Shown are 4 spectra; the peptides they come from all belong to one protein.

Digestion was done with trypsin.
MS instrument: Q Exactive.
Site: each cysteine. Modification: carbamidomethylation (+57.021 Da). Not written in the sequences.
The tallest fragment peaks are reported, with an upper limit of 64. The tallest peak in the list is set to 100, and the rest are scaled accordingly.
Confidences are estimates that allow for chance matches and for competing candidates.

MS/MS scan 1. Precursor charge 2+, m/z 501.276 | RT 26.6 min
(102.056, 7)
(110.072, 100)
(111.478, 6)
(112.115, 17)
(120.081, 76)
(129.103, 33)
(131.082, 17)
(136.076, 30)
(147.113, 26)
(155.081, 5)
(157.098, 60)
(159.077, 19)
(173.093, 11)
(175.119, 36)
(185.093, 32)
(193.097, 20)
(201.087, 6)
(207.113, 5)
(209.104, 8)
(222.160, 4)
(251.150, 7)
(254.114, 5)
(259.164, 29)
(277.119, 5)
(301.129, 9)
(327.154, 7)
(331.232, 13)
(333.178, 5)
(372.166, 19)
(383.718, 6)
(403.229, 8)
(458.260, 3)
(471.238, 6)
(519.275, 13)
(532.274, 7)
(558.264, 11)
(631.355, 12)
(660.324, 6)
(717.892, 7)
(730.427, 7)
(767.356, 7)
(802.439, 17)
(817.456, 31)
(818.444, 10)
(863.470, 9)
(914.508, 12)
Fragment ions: {"immonium H": 110.072, "y1-H2O": 129.103, "immonium Y": 136.076, "y1": 147.113, "a2": 157.098, "b2": 185.093, "internal-HA": 209.104, "b3-H2O": 254.114, "internal-YH": 301.129, "b6-H2O(2+)": 327.154, "y3": 331.232, "internal-YHA": 372.166, "y5": 631.355, "y6": 730.427, "y7": 817.456, "y8": 914.508}
Candidate sequences:
  SPSVYHAIK: 0.99

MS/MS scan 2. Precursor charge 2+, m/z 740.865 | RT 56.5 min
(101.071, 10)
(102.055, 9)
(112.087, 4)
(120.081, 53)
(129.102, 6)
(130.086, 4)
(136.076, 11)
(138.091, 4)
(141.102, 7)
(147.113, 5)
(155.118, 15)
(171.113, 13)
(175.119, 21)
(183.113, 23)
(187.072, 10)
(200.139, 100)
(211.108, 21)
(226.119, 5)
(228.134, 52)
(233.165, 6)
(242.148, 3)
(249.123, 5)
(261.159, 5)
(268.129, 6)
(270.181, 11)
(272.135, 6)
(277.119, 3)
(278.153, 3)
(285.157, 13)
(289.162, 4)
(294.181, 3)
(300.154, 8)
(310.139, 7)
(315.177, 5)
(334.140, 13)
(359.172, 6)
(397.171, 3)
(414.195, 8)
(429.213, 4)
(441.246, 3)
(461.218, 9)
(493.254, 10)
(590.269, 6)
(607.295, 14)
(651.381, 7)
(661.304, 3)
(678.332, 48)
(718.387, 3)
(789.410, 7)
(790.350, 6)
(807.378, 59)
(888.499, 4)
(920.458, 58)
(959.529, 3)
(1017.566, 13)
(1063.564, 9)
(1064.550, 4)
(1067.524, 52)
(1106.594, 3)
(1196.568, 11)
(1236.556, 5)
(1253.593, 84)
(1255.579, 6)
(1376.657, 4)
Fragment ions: {"immonium E": 102.055, "immonium R-NH3": 112.087, "immonium F": 120.081, "internal-LG": 171.113, "y1": 175.119, "internal-GE": 187.072, "a2": 200.139, "b2-NH3": 211.108, "b2": 228.134, "internal-FL-CO": 233.165, "internal-EF-CO": 249.123, "internal-FL": 261.159, "b3-NH3": 268.129, "y2-NH3": 272.135, "internal-EF": 277.119, "b3": 285.157, "y2": 289.162, "internal-LGE": 300.154, "internal-GEF": 334.140, "b4-NH3": 397.171, "b4": 414.195, "y4": 493.254, "y5-NH3": 590.269, "y5": 607.295, "y6-NH3": 661.304, "y6": 678.332, "y7-NH3": 790.350, "y7": 807.378, "y8": 920.458, "y9": 1067.524, "y10": 1196.568, "y11-NH3": 1236.556, "y11": 1253.593}
Candidate sequences:
  NLGEFLEANGFNR: 0.99

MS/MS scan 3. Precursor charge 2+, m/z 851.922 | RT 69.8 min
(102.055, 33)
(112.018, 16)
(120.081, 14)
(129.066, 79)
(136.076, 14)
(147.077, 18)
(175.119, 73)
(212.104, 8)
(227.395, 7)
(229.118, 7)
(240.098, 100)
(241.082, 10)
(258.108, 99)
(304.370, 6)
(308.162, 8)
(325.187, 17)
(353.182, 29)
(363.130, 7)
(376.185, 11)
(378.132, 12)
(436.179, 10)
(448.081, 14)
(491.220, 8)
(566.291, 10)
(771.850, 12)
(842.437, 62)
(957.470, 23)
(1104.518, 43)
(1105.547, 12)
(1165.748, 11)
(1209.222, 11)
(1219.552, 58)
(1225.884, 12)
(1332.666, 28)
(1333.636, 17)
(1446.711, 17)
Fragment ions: {"a1": 102.055, "immonium F": 120.081, "immonium Y": 136.076, "y1": 175.119, "internal-LD": 229.118, "b2-H2O": 240.098, "b2-NH3": 241.082, "b2": 258.108, "b3-H2O": 353.182, "internal-LDF": 376.185, "y3-NH3": 436.179, "y4": 566.291, "y6": 842.437, "y7": 957.470, "y8": 1104.518, "y9": 1219.552, "y10": 1332.666}
Candidate sequences:
  EQILDFDLYLYDR: 0.99

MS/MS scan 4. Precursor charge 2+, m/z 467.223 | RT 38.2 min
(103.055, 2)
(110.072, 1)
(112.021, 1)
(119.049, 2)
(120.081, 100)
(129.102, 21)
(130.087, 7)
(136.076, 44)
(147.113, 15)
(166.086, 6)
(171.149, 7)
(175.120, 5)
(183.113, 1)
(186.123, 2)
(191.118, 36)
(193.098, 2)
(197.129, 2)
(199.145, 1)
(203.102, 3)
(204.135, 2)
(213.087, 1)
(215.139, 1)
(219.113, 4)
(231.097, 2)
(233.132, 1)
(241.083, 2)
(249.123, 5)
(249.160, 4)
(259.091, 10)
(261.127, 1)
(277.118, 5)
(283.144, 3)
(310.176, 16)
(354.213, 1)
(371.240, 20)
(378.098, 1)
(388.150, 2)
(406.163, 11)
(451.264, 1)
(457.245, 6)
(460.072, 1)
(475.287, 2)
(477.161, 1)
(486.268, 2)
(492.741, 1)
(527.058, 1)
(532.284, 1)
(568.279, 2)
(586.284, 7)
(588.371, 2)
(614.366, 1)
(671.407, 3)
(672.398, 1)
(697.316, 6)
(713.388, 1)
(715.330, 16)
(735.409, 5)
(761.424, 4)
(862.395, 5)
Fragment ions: {"immonium F": 120.081, "y1-H2O": 129.102, "y1-NH3": 130.087, "immonium Y": 136.076, "y1": 147.113, "a2": 191.118, "b2": 219.113, "internal-EE-CO": 231.097, "internal-EE-H2O": 241.083, "internal-FE-CO": 249.123, "internal-EE": 259.091, "internal-FE": 277.118, "y2": 310.176, "internal-FEE-H2O": 388.150, "internal-FEE": 406.163, "y3": 457.245, "y4-H2O": 568.279, "y4": 586.284, "y5-H2O": 697.316, "y5": 715.330, "y6": 862.395}
Candidate sequences:
  AFEEFYK: 0.99

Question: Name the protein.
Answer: M18 family aminopeptidase (TPE_0818, S6A870, Treponema pedis).

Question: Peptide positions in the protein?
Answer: SPSVYHAIK (16-24), NLGEFLEANGFNR (25-37), EQILDFDLYLYDR (206-218), AFEEFYK (426-432).

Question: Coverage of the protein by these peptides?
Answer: Of the 432 residues in the protein, the peptides cover 42, or 10%.